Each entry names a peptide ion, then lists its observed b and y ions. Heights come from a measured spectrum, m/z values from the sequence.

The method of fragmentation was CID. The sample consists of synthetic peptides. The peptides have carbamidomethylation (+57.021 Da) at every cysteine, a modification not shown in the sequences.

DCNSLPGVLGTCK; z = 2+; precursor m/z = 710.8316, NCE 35
'276.065': 0.04 [b2]
'307.143': 0.02 [y2]
'339.186': 0.01 [y6++]
'367.697': 0.01 [y7++]
'390.108': 0.02 [b3]
'408.191': 0.01 [y3]
'416.223': 0.01 [y8++]
'465.213': 0.10 [y4]
'472.765': 0.01 [y9++]
'477.140': 0.06 [b4]
'516.281': 0.01 [y10++]
'573.303': 0.13 [y11++]
'578.297': 0.12 [y5]
'590.224': 0.24 [b5]
'653.318': 0.02 [y12++]
'677.365': 0.04 [y6]
'687.277': 0.01 [b6]
'734.387': 0.02 [y7]
'744.298': 0.01 [b7]
'831.439': 1.00 [y8]
'843.367': 0.06 [b8]
'944.523': 0.07 [y9]
'956.451': 0.06 [b9]
'1013.472': 0.01 [b10]
'1031.555': 0.04 [y10]
'1114.520': 0.01 [b11]
'1145.598': 0.04 [y11]
'1274.550': 0.01 [b12]

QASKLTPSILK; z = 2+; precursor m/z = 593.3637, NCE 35
'200.103': 0.16 [b2]
'260.197': 0.45 [y2]
'279.186': 0.12 [y5++]
'287.135': 0.03 [b3]
'315.184': 0.03 [b6++]
'363.711': 0.05 [b7++]
'373.281': 0.17 [y3]
'415.230': 0.31 [b4]
'450.300': 0.07 [y8++]
'460.313': 0.12 [y4]
'463.769': 0.13 [b9++]
'493.816': 0.41 [y9++]
'520.311': 0.30 [b10++]
'528.314': 0.15 [b5]
'529.334': 0.45 [y10++]
'557.366': 1.00 [y5]
'629.362': 0.11 [b6]
'658.413': 0.76 [y6]
'726.414': 0.09 [b7]
'771.497': 0.82 [y7]
'813.446': 0.24 [b8]
'899.592': 0.37 [y8]
'926.531': 0.37 [b9]
'986.624': 0.55 [y9]
'1039.615': 0.54 [b10]
'1057.662': 0.19 [y10]

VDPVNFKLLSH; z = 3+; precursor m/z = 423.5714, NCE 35
'156.077': 0.01 [y1]
'215.103': 0.17 [b2]
'235.142': 0.01 [y4++]
'243.109': 0.01 [y2]
'299.190': 0.01 [y5++]
'312.155': 0.01 [b3]
'356.193': 0.01 [y3]
'372.724': 0.01 [y6++]
'400.719': 0.01 [b7++]
'429.745': 0.01 [y7++]
'457.261': 0.01 [b8++]
'469.277': 0.01 [y4]
'479.279': 0.01 [y8++]
'513.803': 0.01 [b9++]
'525.267': 0.01 [b5]
'527.806': 1.00 [y9++]
'557.319': 0.01 [b10++]
'585.319': 0.13 [y10++]
'597.372': 0.01 [y5]
'672.335': 0.01 [b6]
'744.440': 0.01 [y6]
'858.483': 0.01 [y7]

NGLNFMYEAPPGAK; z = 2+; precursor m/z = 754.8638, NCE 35
'218.150': 0.01 [y2]
'275.171': 0.01 [y3]
'285.156': 0.08 [b3]
'372.224': 0.07 [y4]
'399.199': 0.04 [b4]
'469.277': 1.00 [y5]
'482.234': 0.01 [y9++]
'540.314': 0.23 [y6]
'546.267': 0.08 [b5]
'555.768': 0.02 [y10++]
'612.790': 0.01 [y11++]
'669.332': 0.26 [y12++]
'669.357': 0.26 [y7]
'677.308': 0.09 [b6]
'832.420': 0.41 [y8]
'840.371': 0.05 [b7]
'963.460': 0.32 [y9]
'969.413': 0.10 [b8]
'1040.451': 0.46 [b9]
'1110.529': 0.22 [y10]
'1137.503': 0.03 [b10]
'1224.572': 0.31 [y11]
'1234.556': 0.01 [b11]
'1291.578': 0.01 [b12]
'1337.656': 0.01 [y12]
'1362.615': 0.03 [b13]
'1394.677': 0.01 [y13]

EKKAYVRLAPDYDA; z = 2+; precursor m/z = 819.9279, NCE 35
'258.145': 0.02 [b2]
'368.145': 0.10 [y3]
'386.240': 0.02 [b3]
'438.259': 0.01 [b7++]
'457.277': 0.04 [b4]
'483.172': 0.03 [y4]
'510.261': 0.03 [y9++]
'530.319': 0.04 [b9++]
'580.225': 0.86 [y5]
'620.340': 0.06 [b5]
'627.312': 0.32 [y11++]
'636.359': 0.40 [b11++]
'651.262': 0.12 [y6]
'691.359': 0.27 [y12++]
'717.891': 0.29 [b12++]
'719.409': 0.07 [b6]
'755.407': 0.66 [y13++]
'764.346': 0.04 [y7]
'775.404': 0.62 [b13++]
'875.510': 0.03 [b7]
'920.447': 0.18 [y8]
'988.594': 0.12 [b8]
'1019.516': 0.14 [y9]
'1059.631': 1.00 [b9]
'1156.684': 0.02 [b10]
'1182.579': 0.19 [y10]
'1253.616': 0.39 [y11]
'1271.711': 0.06 [b11]
'1381.711': 0.11 [y12]

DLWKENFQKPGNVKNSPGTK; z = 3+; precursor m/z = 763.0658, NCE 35
'229.118': 0.01 [b2]
'245.137': 0.01 [y5++]
'248.160': 0.01 [y2]
'272.150': 0.01 [b4++]
'302.158': 0.01 [y6++]
'305.182': 0.02 [y3]
'366.206': 0.01 [y7++]
'393.693': 0.01 [b6++]
'402.235': 0.12 [y4]
'415.198': 0.08 [b3]
'467.227': 0.01 [b7++]
'472.762': 0.04 [y9++]
'489.267': 0.06 [y5]
'501.272': 0.05 [y10++]
'531.256': 0.02 [b8++]
'543.293': 0.02 [b4]
'549.799': 0.53 [y11++]
'595.304': 0.02 [b9++]
'603.310': 0.14 [y6]
'613.846': 0.24 [y12++]
'643.830': 0.03 [b10++]
'672.335': 0.17 [b5]
'672.341': 0.17 [b11++]
'677.875': 0.05 [y13++]
'729.362': 0.07 [b12++]
'731.405': 0.36 [y7]
'751.410': 0.22 [y14++]
'778.896': 0.02 [b13++]
'786.378': 0.07 [b6]
'808.431': 0.49 [y15++]
'830.473': 0.09 [y8]
'842.944': 0.05 [b14++]
'872.952': 1.00 [y16++]
'899.965': 0.03 [b15++]
'933.446': 0.08 [b7]
'937.000': 0.74 [y17++]
'943.481': 0.07 [b16++]
'944.516': 0.18 [y9]
'992.008': 0.02 [b17++]
'1001.537': 0.08 [y10]
'1020.518': 0.07 [b18++]
'1030.040': 0.27 [y18++]
'1061.505': 0.14 [b8]
'1071.042': 0.12 [b19++]
'1086.582': 0.01 [y19++]
'1098.590': 0.84 [y11]
'1189.600': 0.16 [b9]
'1226.685': 0.04 [y12]
'1286.653': 0.01 [b10]
'1343.674': 0.02 [b11]
'1354.744': 0.01 [y13]
'1457.717': 0.01 [b12]
'1501.812': 0.01 [y14]
'1556.786': 0.01 [b13]
'1615.855': 0.01 [y15]
'1684.881': 0.01 [b14]

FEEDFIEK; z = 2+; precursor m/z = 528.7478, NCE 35
'276.155': 0.03 [y2]
'277.118': 0.35 [b2]
'326.171': 0.01 [y5++]
'389.239': 0.03 [y3]
'406.161': 0.04 [b3]
'455.214': 0.01 [y7++]
'521.188': 0.02 [b4]
'536.308': 0.04 [y4]
'651.335': 0.14 [y5]
'668.256': 0.01 [b5]
'780.377': 1.00 [y6]
'781.340': 0.39 [b6]
'909.420': 0.11 [y7]
'910.383': 0.07 [b7]

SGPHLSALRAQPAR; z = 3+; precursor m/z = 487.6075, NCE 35
'145.061': 0.01 [b2]
'172.108': 0.01 [y3++]
'175.119': 0.06 [y1]
'236.137': 0.02 [y4++]
'242.114': 0.01 [b3]
'246.156': 0.01 [y2]
'290.148': 0.01 [b6++]
'343.209': 0.08 [y3]
'349.706': 0.03 [y6++]
'379.172': 0.10 [b4]
'382.208': 0.01 [b8++]
'406.248': 0.05 [y7++]
'441.767': 0.09 [y8++]
'460.259': 0.06 [b9++]
'471.267': 0.06 [y4]
'485.283': 0.01 [y9++]
'492.257': 0.03 [b5]
'495.778': 0.01 [b10++]
'541.825': 1.00 [y10++]
'542.305': 1.00 [y5]
'559.807': 0.11 [b11++]
'579.289': 0.03 [b6]
'608.333': 0.04 [b12++]
'610.355': 0.74 [y11++]
'643.852': 0.11 [b13++]
'650.326': 0.03 [b7]
'658.881': 0.19 [y12++]
'687.392': 0.03 [y13++]
'698.406': 0.01 [y6]
'763.410': 0.01 [b8]
'811.490': 0.01 [y7]
'882.527': 0.01 [y8]
'969.559': 0.01 [y9]
'1082.643': 0.01 [y10]
'1118.607': 0.01 [b11]
'1215.659': 0.01 [b12]

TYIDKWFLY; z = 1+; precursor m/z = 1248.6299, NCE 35
'378.202': 0.01 [b3]
'442.234': 0.01 [y3]
'493.229': 0.04 [b4]
'621.324': 0.07 [b5]
'628.313': 0.01 [y4]
'756.408': 0.06 [y5]
'807.404': 0.36 [b6]
'871.435': 0.05 [y6]
'954.472': 0.41 [b7]
'984.519': 0.03 [y7]
'1067.556': 1.00 [b8]
'1147.582': 0.01 [y8]

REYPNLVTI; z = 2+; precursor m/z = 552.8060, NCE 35
'233.150': 0.42 [y2]
'286.151': 0.01 [b2]
'330.659': 0.01 [b5++]
'332.218': 0.05 [y3]
'387.201': 0.03 [b6++]
'436.735': 0.20 [b7++]
'445.302': 0.01 [y4]
'449.214': 0.04 [b3]
'487.259': 1.00 [b8++]
'546.267': 0.01 [b4]
'656.398': 0.03 [y6]
'660.310': 0.02 [b5]
'773.394': 0.13 [b6]
'819.461': 0.01 [y7]
'872.462': 0.86 [b7]
'973.510': 0.09 [b8]

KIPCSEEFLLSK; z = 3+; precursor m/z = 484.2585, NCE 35
'147.113': 0.02 [y1]
'170.123': 0.01 [b3++]
'174.118': 0.01 [y3++]
'230.660': 0.02 [y4++]
'234.145': 0.15 [y2]
'242.186': 0.20 [b2]
'250.138': 0.02 [b4++]
'293.655': 0.02 [b5++]
'304.194': 0.09 [y5++]
'339.239': 0.03 [b3]
'347.229': 0.21 [y3]
'358.176': 0.34 [b6++]
'368.716': 0.06 [y6++]
'422.697': 0.25 [b7++]
'433.237': 0.04 [y7++]
'460.313': 0.27 [y4]
'476.753': 0.07 [y8++]
'496.231': 0.13 [b8++]
'499.270': 0.07 [b4]
'552.773': 0.29 [b9++]
'556.768': 0.04 [y9++]
'586.302': 0.06 [b5]
'605.295': 1.00 [y10++]
'607.381': 0.32 [y5]
'609.315': 0.38 [b10++]
'652.831': 0.13 [b11++]
'661.837': 0.01 [y11++]
'715.344': 0.07 [b6]
'736.424': 0.39 [y6]
'844.387': 0.06 [b7]
'865.467': 0.04 [y7]
'952.499': 0.03 [y8]
'991.455': 0.02 [b8]
'1104.539': 0.01 [b9]

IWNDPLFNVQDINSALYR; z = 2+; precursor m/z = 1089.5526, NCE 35
'338.182': 0.09 [y2]
'414.214': 0.03 [b3]
'451.266': 0.17 [y3]
'522.303': 0.12 [y4]
'529.241': 0.20 [b4]
'540.278': 0.01 [y9++]
'609.336': 0.24 [y5]
'626.293': 0.03 [b5]
'720.367': 0.01 [y12++]
'723.378': 0.72 [y6]
'739.377': 0.16 [b6]
'776.910': 0.01 [y13++]
'825.436': 0.61 [y14++]
'836.462': 0.33 [y7]
'882.949': 0.12 [y15++]
'886.446': 0.49 [b7]
'939.971': 0.24 [y16++]
'951.489': 0.57 [y8]
'1000.489': 0.19 [b8]
'1033.010': 0.12 [y17++]
'1079.548': 0.71 [y9]
'1099.557': 0.10 [b9]
'1178.616': 0.46 [y10]
'1227.616': 0.13 [b10]
'1292.659': 1.00 [y11]
'1342.643': 0.12 [b11]
'1439.728': 0.54 [y12]
'1455.727': 0.16 [b12]
'1552.812': 0.07 [y13]
'1569.770': 0.06 [b13]
'1649.865': 0.61 [y14]
'1656.802': 0.04 [b14]
'1727.839': 0.05 [b15]
'1764.891': 0.10 [y15]
'1840.923': 0.05 [b16]
'1878.934': 0.04 [y16]

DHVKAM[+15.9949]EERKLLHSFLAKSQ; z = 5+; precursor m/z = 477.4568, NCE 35
'147.076': 0.05 [y1]
'176.584': 0.01 [b3++]
'181.605': 0.01 [y3++]
'184.436': 0.01 [b5+++]
'217.124': 0.04 [y4++]
'233.448': 0.03 [b6+++]
'234.108': 0.08 [y2]
'240.632': 0.01 [b4++]
'253.093': 0.28 [b2]
'273.666': 0.05 [y5++]
'276.150': 0.01 [b5++]
'276.462': 0.01 [b7+++]
'306.500': 0.02 [y8+++]
'319.476': 0.01 [b8+++]
'344.194': 0.02 [y9+++]
'347.200': 0.05 [y6++]
'349.668': 0.02 [b6++]
'352.162': 0.08 [b3]
'362.203': 0.10 [y3]
'371.510': 0.05 [b9+++]
'390.716': 0.09 [y7++]
'414.189': 0.10 [b7++]
'414.208': 0.10 [b10+++]
'433.241': 0.75 [y4]
'459.246': 0.13 [y8++]
'476.621': 0.01 [y12+++]
'478.711': 0.01 [b8++]
'480.257': 0.04 [b4]
'515.788': 0.05 [y9++]
'519.635': 0.32 [y13+++]
'546.325': 1.00 [y5]
'551.294': 0.10 [b5]
'556.761': 0.10 [b9++]
'564.295': 0.18 [b14+++]
'572.330': 0.04 [y10++]
'611.661': 0.04 [y15+++]
'620.809': 0.02 [b10++]
'635.340': 0.13 [y16+++]
'636.377': 0.09 [y11++]
'651.012': 0.13 [b16+++]
'674.691': 0.06 [b17+++]
'677.351': 0.04 [b11++]
'693.393': 0.11 [y6]
'698.329': 0.01 [b6]
'711.061': 0.02 [y18+++]
'714.428': 0.01 [y12++]
'717.389': 0.02 [b18+++]
'746.400': 0.01 [b19+++]
'756.748': 0.01 [y19+++]
'780.425': 0.03 [y7]
'802.422': 0.01 [b13++]
'827.372': 0.03 [b7]
'843.470': 0.01 [y14++]
'845.938': 0.01 [b14++]
'917.484': 0.01 [y8]
'919.473': 0.01 [b15++]
'952.507': 0.01 [y16++]
'956.414': 0.01 [b8]
'1011.533': 0.01 [b17++]
'1016.554': 0.01 [y17++]
'1030.568': 0.01 [y9]
'1075.581': 0.01 [b18++]
'1112.515': 0.01 [b9]
'1143.652': 0.01 [y10]

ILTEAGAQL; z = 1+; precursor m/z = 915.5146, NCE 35
'260.160': 0.01 [y2]
'328.223': 0.05 [b3]
'331.198': 0.01 [y3]
'388.219': 0.02 [y4]
'457.266': 0.06 [b4]
'459.256': 0.15 [y5]
'528.303': 0.14 [b5]
'585.324': 0.10 [b6]
'588.299': 0.08 [y6]
'656.361': 0.55 [b7]
'689.346': 0.21 [y7]
'784.420': 1.00 [b8]
'802.430': 0.02 [y8]